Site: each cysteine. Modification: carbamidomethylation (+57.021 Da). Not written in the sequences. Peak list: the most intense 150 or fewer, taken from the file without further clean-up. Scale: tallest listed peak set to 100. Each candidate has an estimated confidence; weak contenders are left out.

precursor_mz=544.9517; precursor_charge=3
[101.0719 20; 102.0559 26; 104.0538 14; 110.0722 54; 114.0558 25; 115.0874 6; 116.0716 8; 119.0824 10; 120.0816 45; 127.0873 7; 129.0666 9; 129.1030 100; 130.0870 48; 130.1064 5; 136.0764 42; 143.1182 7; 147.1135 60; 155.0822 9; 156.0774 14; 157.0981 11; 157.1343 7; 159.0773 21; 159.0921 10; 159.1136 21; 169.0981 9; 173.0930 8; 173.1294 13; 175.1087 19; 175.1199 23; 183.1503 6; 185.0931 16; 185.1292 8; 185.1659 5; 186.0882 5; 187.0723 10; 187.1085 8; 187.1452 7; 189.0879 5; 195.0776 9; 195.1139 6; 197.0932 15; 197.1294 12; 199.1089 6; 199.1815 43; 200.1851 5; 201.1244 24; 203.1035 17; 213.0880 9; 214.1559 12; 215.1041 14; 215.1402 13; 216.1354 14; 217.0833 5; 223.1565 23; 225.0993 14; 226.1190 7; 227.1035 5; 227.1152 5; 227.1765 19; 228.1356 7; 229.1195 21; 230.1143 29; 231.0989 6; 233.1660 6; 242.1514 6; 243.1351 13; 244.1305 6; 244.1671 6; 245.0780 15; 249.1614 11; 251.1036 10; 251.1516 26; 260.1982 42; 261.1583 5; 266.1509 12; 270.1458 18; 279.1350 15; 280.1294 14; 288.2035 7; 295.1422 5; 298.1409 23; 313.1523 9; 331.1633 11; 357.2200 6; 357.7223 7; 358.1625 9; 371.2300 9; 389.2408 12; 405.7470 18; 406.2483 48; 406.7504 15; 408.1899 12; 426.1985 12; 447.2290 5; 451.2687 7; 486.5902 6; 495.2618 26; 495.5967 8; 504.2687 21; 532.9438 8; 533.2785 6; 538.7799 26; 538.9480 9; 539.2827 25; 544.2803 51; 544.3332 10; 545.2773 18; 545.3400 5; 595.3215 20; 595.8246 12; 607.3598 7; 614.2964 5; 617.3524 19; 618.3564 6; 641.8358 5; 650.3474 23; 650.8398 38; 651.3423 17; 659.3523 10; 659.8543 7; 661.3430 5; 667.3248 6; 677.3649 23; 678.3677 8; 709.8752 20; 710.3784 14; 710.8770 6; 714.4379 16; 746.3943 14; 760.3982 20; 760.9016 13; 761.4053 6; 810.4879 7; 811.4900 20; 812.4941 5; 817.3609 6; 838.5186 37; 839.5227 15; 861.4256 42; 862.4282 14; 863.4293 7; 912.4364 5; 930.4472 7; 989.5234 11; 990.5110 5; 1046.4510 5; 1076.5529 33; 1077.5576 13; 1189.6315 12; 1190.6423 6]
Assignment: [Acetyl]-ATTQISKDELDELK (high)
PTMs: acetylation on the N-terminus
Theoretical neutral mass: 1631.8254 Da
Matched intensity: 42%
Cleavages seen: 13 of 13
Protein: Plastin-3 (PLS3, P13797)
Organism: Homo sapiens
Assigned peaks: y1 at 147.11; y2 at 260.20; y3 at 389.24; y4 at 504.27; y5 at 617.35; y6 at 746.39; y7 at 861.43; y8 at 989.52; y8^2+ at 495.26; y9 at 1076.55; y9^2+ at 538.78; y10 at 1189.63; y10^2+ at 595.32; y11^2+ at 659.35; y12^2+ at 709.88; y13^2+ at 760.40; b1 at 114.06; b2 at 215.10; y1-H2O at 129.10; y1-NH3 at 130.09; y3-H2O at 371.23; y11-H2O^2+ at 650.35; y11-NH3^2+ at 650.84; b2-H2O at 197.09; b3-H2O at 298.14; b4-H2O at 426.20; b11-NH3^2+ at 614.30; a2 at 187.11; parent-H2O^3+ at 538.95; int(TTQ-H2O) at 313.15; int(TTQ) at 331.16; int(DEL) at 358.16; imm Q at 101.07; imm E at 102.06; y1-H2O isotope at 130.11; y9^2+ isotope at 539.28; y10^2+ isotope at 595.82; y5 isotope at 618.36; y11-NH3^2+ isotope at 651.34; y11^2+ isotope at 659.85; y12^2+ isotope at 710.38; y12^2+ 2nd isotope at 710.88; y13^2+ isotope at 760.90; y13^2+ 2nd isotope at 761.41; y7 isotope at 862.43; y7 2nd isotope at 863.43; y9 isotope at 1077.56; y10 isotope at 1190.64

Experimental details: The sample was sourced from Homo sapiens. The data were collected using HCD fragmentation.